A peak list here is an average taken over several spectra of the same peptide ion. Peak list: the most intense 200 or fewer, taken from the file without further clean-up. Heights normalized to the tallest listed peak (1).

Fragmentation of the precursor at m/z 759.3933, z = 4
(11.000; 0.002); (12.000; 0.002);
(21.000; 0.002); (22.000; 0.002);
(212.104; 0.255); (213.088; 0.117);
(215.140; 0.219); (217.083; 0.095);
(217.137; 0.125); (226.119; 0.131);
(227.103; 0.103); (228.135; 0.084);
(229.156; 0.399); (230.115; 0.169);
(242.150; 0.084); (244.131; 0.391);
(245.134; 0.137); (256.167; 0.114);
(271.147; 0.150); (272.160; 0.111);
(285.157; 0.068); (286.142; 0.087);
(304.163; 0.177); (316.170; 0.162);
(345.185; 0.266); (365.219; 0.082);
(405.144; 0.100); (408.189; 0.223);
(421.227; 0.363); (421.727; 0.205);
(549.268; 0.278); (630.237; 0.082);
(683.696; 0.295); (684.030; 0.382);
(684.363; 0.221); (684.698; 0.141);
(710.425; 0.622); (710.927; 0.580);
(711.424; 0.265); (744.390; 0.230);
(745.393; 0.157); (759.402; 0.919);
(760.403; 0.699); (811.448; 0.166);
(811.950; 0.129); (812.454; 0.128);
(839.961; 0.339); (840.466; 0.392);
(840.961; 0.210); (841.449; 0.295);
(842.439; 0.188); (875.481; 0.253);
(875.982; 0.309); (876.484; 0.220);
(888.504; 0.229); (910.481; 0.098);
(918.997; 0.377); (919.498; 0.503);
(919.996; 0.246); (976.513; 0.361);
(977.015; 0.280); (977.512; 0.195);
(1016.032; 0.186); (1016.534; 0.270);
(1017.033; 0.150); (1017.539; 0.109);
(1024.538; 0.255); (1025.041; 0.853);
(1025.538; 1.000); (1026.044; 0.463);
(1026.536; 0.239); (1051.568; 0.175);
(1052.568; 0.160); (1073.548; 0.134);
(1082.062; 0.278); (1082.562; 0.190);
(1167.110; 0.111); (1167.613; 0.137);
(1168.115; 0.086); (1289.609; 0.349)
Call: AIMASDLGLNPN(+0.98)SAGSDIRVPLPPLTEER
How sure: highly likely, 95%
Alternatives: -
PTMs: deamidation on N12
Chemical formula: C130H216N36O45S
Explained intensity: 76%
Protein: Ribosome-recycling factor (frr, P0A805)
Species: Escherichia coli
Assignments: 212.104: NP internal; 213.088: PN(+0.98) internal; 215.140: LT internal; 217.137: IM-CO internal; 228.135: LN internal; 245.134: IM internal; 285.157: GLN internal; 286.142: DLG internal; 304.163: y2; 316.170: b3; 405.144: MASD internal; 421.227: y7^2; 421.727: y7^2+i; 683.696: y19^3; 684.030: y19^3+i; 684.363: y19^3+2i; 684.698: y19^3+3i; 710.425: y12^2; 710.927: y12^2+i; 711.424: y12^2+2i; 744.390: y6; 745.393: y6+i; 759.402: parent^4; 811.448: y14^2; 811.950: y14^2+i; 812.454: y14^2+2i; 839.961: y15^2; 840.466: y15^2+i; 840.961: y15^2+2i; 841.449: y7; 842.439: y7+i; 875.481: y16^2; 875.982: y16^2+i; 876.484: y16^2+2i; 910.481: y17-NH3^2; 918.997: y17^2; 919.498: y17^2+i; 919.996: y17^2+2i; 976.513: y18^2; 977.015: y18^2+i; 977.512: y18^2+2i; 1016.032: y19-H2O^2; 1016.534: y19-NH3^2; 1017.033: y19-NH3^2+i; 1017.539: y19-NH3^2+2i; 1025.041: y19^2; 1025.538: y19^2+i; 1026.044: y19^2+2i; 1026.536: y19^2+3i; 1073.548: y20-NH3^2; 1082.062: y20^2; 1082.562: y20^2+i; 1167.110: y22^2; 1167.613: y22^2+i; 1168.115: y22^2+2i

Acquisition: Organism(s): Escherichia coli. How were the ions fragmented? By HCD.